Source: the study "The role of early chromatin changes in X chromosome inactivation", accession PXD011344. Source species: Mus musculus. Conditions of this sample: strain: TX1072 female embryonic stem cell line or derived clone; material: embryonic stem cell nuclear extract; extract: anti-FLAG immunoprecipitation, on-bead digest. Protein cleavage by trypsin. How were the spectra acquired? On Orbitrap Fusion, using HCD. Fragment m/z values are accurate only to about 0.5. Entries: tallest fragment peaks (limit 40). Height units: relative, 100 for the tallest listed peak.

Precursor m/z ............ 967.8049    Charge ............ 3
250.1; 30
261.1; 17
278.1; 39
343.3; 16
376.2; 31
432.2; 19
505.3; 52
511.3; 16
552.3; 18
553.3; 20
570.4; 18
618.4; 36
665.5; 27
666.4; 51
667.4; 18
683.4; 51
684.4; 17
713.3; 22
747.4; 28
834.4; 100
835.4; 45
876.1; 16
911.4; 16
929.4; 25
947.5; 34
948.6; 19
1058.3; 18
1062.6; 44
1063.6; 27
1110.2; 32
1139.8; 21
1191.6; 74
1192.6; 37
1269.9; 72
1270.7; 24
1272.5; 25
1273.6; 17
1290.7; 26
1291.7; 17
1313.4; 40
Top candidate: QTLINIPALNDSDSEVEDISEIESNR (probable)
Molecular formula: C120H197N33O50; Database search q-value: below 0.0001; Protein's organism: Mus musculus; Measured neutral mass: 2900.393 Da
Peak identities: b3 at 343.3, y3 at 376.2, y4 at 505.3, b5-H2O at 552.3, b5-NH3 at 553.3, b5 at 570.4, y5 at 618.4, b6-H2O at 665.5, b6-NH3 at 666.4, b6-NH3+i at 667.4, b6 at 683.4, b6+i at 684.4, y6 at 747.4, y7 at 834.4, y7+i at 835.4, b17-H2O(2+) at 911.4, y8-H2O at 929.4, y8 at 947.5, y8+i at 948.6, y9 at 1062.6, y9+i at 1063.6, y20(2+) at 1110.2, y10 at 1191.6, y10+i at 1192.6, y11 at 1290.7, y11+i at 1291.7